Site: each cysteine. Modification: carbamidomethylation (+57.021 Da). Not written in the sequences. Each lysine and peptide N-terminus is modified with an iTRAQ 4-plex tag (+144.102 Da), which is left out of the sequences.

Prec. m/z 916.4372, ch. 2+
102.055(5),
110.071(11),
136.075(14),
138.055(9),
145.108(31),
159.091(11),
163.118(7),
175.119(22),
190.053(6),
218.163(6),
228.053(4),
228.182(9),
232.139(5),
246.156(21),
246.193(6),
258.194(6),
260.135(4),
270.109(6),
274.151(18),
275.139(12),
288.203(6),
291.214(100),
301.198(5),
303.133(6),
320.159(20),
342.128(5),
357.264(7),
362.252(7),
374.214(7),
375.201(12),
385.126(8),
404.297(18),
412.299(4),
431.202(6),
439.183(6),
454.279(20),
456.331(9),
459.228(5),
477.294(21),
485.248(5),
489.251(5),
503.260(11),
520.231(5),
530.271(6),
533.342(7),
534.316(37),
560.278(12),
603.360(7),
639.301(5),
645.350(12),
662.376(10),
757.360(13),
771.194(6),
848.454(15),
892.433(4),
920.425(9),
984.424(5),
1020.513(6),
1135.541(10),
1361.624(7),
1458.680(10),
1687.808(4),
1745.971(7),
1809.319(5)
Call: ETQGM[+15.9949]NYWQGWK [almost certain, 99%]
PTMs: oxidation on M5; Error: -0.2 ppm; Backbone bonds with an ion: 9 of 11; Taxon: Mus musculus; Residues whose order the peaks leave open: M5-Y7
Marked peaks: {"291.21": "y1", "477.29": "y2", "534.32": "y3", "662.38": "y4", "848.45": "y5", "274.15": "b1", "375.20": "b2", "503.26": "b3", "560.28": "b4", "984.42": "b7", "645.35": "y4-NH3", "485.25": "b3-H2O", "757.36": "b6-CH4SO", "920.43": "b7-CH4SO", "246.16": "a1", "102.06": "imm. E", "136.08": "imm. Y", "159.09": "imm. W", "145.11": "tag ion"}

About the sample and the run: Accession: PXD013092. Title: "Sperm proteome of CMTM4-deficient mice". Species: Mus musculus. Recorded for this sample: material: sperm; itraq mix: Cmtm4 knockout and wild type. Proteins were subjected to digestion with trypsin. Acquisition was done on Q Exactive.